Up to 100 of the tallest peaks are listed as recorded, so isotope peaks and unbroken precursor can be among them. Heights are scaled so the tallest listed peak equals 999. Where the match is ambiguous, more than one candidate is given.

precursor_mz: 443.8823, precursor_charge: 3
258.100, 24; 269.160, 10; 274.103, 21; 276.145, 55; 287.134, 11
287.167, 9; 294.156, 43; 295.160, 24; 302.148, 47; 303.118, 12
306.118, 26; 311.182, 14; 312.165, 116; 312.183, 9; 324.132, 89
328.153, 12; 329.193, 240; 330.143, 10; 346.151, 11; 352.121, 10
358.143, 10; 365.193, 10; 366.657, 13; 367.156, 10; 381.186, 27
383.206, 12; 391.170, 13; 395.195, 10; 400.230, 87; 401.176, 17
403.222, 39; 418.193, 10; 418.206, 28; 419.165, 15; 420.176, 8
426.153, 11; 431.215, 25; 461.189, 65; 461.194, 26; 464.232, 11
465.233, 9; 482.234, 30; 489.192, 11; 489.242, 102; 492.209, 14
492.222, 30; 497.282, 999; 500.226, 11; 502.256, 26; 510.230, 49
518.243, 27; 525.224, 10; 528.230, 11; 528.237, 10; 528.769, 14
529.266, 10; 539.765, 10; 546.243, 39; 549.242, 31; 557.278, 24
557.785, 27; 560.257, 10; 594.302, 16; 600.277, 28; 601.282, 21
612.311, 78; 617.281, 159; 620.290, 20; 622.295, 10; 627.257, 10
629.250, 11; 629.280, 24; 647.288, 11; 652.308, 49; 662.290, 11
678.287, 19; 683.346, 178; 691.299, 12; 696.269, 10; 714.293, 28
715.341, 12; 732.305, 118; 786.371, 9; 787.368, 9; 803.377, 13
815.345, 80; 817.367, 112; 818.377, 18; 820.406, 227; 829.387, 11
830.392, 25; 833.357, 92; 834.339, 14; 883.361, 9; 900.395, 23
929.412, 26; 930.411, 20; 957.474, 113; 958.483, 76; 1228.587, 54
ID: TN[+0.9840]GVHHADPAPGR 98%
Molecular formula: C55H84N20O19; Precursor mass error: +2.2 ppm; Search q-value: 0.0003; Organism: Caulobacter vibrioides; Order not fixed by the main ion series: V4-H5, P11-R13
Fragment assignments:
329.19	y3
400.23	y4
497.28	y5
612.31	y6
683.35	y7
820.41	y8
528.77	y10²⁺
557.28	y11²⁺
1228.59	y12
274.10	b3
510.23	b5
647.29	b6
833.36	b8
311.18	y3-H2O
312.17	y3-NH3
383.21	y4-NH3
594.30	y6-H2O
803.38	y8-NH3
492.22	b5-H2O
629.28	b6-H2O
815.35	b8-H2O
482.23	a5
294.16	internal-GVH
324.13	internal-HAD
431.22	internal-GVHH
461.19	internal-HHAD
529.27	y10²⁺ M+1
557.79	y11²⁺ M+1

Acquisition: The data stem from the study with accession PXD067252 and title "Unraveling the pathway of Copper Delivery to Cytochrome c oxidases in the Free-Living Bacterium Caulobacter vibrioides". organism=Caulobacter vibrioides NA1000. Recorded for this sample: strain: NA1000; material: whole cells. Peptides were produced with trypsin as the protease. The instrument was timsTOF Pro.